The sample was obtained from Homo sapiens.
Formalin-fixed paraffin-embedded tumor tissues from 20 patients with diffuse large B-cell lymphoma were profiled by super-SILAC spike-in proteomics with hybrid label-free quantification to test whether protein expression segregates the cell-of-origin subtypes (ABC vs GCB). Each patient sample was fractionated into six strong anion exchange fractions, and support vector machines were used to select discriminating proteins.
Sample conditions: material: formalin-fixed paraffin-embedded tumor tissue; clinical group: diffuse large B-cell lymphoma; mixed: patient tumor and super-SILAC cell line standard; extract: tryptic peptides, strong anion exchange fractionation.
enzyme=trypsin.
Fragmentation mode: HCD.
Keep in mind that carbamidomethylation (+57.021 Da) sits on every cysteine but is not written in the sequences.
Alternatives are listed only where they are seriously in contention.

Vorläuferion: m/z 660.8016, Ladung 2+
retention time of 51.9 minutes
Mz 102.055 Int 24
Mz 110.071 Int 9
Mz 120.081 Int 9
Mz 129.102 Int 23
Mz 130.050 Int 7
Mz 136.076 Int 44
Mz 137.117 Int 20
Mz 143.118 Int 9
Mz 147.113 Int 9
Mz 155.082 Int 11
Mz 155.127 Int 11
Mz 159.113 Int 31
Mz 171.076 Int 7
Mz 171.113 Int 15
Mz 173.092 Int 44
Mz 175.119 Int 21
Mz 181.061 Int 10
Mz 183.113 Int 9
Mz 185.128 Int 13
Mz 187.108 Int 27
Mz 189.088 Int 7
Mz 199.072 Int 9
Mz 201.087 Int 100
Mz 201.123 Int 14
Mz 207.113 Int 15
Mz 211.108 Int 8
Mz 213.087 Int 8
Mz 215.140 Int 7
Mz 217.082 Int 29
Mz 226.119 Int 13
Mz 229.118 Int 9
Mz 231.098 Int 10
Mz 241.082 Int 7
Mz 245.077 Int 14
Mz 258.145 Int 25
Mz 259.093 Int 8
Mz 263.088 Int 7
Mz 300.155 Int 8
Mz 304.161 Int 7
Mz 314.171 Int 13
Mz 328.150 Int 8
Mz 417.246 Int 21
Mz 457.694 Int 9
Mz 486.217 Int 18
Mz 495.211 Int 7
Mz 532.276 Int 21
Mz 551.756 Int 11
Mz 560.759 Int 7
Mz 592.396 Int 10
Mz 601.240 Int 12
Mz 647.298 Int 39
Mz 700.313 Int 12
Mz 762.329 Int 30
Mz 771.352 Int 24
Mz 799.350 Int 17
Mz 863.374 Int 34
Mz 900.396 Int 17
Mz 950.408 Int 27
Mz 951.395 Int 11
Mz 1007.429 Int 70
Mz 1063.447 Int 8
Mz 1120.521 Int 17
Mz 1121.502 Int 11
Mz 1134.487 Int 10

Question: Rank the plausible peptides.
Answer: AELGSTDN[+0.9840]DLER 99%

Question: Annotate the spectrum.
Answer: 102.055 is imm. E | 143.118 is internal-LG-CO | 171.076 is internal-ST-H2O | 171.113 is internal-LG | 173.092 is a(2)+ | 175.119 is y(1)+ | 189.088 is internal-ST | 199.072 is internal-TD-H2O | 201.087 is b(2)+ | 201.123 is internal-DL-CO | 217.082 is internal-TD | 229.118 is internal-DL | 258.145 is internal-LGS | 300.155 is internal-ELG | 304.161 is y(2)+ | 314.171 is b(3)+ | 417.246 is y(3)+ | 495.211 is y(9)-H2O++ | 532.276 is y(4)+ | 551.756 is y(10)-H2O++ | 560.759 is y(10)++ | 647.298 is y(5)+ | 762.329 is y(6)+ | 863.374 is y(7)+ | 950.408 is y(8)+ | 1007.429 is y(9)+ | 1120.521 is y(10)+

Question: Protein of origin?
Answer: Protein tyrosine phosphatase receptor type C-associated protein (PTPRCAP, Q14761), residues 95 to 106.